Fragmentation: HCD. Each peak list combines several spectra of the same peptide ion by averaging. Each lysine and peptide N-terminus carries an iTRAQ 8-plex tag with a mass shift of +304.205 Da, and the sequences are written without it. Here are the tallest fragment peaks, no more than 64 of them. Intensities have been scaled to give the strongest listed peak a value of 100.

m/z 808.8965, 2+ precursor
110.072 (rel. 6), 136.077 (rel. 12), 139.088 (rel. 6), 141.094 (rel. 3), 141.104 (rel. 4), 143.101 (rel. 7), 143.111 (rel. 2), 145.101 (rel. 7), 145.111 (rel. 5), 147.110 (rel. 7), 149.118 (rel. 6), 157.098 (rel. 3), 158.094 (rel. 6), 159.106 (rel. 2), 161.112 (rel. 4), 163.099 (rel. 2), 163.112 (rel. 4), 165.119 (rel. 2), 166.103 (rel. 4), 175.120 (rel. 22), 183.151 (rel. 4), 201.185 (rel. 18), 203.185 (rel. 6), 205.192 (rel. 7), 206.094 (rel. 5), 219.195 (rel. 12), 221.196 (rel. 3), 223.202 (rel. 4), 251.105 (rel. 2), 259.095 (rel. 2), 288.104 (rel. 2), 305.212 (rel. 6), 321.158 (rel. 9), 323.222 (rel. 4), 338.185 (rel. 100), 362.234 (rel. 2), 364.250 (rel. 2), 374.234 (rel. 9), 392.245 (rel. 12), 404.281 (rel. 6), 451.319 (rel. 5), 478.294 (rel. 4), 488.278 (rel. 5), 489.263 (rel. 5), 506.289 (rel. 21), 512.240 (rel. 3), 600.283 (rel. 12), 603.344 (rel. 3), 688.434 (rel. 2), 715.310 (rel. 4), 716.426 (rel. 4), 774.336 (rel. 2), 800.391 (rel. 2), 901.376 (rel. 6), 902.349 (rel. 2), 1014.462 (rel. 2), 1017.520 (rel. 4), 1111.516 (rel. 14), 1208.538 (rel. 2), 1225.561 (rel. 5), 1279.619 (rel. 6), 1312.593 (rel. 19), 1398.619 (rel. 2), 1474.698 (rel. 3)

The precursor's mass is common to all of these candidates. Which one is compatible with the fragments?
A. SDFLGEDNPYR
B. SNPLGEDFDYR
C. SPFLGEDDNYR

The answer is B. The b and y ions that match come to 5 for A, 14 for B and 5 for C.

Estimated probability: 0.99
Marked peaks:
* 136.077 = Imm-Y
* 158.094 = y1-NH3
* 175.120 = y1
* 305.212 = cleaved tag
* 321.158 = y2-NH3
* 338.185 = y2
* 364.250 = a1
* 392.245 = b1
* 478.294 = a2
* 488.278 = b2-H2O
* 489.263 = b2-NH3
* 506.289 = b2
* 512.240 = int(PLGED)
* 600.283 = y4
* 603.344 = b3
* 688.434 = a4
* 715.310 = y5
* 716.426 = b4
* 800.391 = prec-NH3^2
* 901.376 = y7
* 1014.462 = y8
* 1017.520 = b7
* 1111.516 = y9
* 1208.538 = y10-NH3
* 1225.561 = y10
* 1279.619 = b9